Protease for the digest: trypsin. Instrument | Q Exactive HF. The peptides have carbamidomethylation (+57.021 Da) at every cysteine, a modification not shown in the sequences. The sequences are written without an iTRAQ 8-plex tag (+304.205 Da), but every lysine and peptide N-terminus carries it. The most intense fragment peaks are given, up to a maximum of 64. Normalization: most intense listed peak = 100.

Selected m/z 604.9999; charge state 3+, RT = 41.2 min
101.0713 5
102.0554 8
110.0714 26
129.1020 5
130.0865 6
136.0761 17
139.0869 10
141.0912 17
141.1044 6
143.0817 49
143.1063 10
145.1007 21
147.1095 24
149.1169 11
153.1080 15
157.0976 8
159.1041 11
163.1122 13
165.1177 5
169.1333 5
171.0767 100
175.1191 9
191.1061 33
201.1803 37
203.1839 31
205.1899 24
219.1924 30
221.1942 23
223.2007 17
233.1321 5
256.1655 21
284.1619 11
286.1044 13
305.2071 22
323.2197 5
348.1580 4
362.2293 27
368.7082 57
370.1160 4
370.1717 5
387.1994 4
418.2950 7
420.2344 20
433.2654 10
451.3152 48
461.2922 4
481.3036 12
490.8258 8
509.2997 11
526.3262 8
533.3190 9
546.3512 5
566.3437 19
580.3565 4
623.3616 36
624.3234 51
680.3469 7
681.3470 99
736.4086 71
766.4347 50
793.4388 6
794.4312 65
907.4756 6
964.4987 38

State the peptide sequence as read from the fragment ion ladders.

Precursor at m/z 604.9999 and 3+, hence neutral mass 1811.978 Da.

y series | from C-terminus | start H2O + H+ (19.018):
y1 451.3152: +432.2974 = K(+304.21)
y2 566.3437: +115.0285 = D
y3 623.3616: +57.0179 = G
y4 736.4086: +113.0470 = P(+15.99)
Remainder from the last y ion to MH+: 1076.58 = a gap of unknown composition

b series | from N-terminus | start H+ (1.007):
b1 362.2293: +361.2220 = G with the terminal +304.21
b2 509.2997: +147.0704 = F
b3 624.3234: +115.0237 = D
b4 681.3470: +57.0236 = G
b5 794.4312: +113.0842 = L/I
b6 907.4756: +113.0444 = P(+15.99)
b7 964.4987: +57.0231 = G

From b 964.4987, y 736.4086 and the neutral mass: 113.09 = L/I

For the matched peptide, GFDGLP(+15.99)GLP(+15.99)GDK, the calculated mass is 1811.988 Da. Note that the steps do not separate L from I.

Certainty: highly likely
Peak annotations:
143.0817: internal P(+15.99)G-CO
171.0767: internal P(+15.99)G
362.2293: b1
368.7082: y4(2+)
451.3152: y1
481.3036: a2
509.2997: b2
566.3437: y2
623.3616: y3
624.3234: b3
681.3470: b4
736.4086: y4
766.4347: a5
794.4312: b5
907.4756: b6
964.4987: b7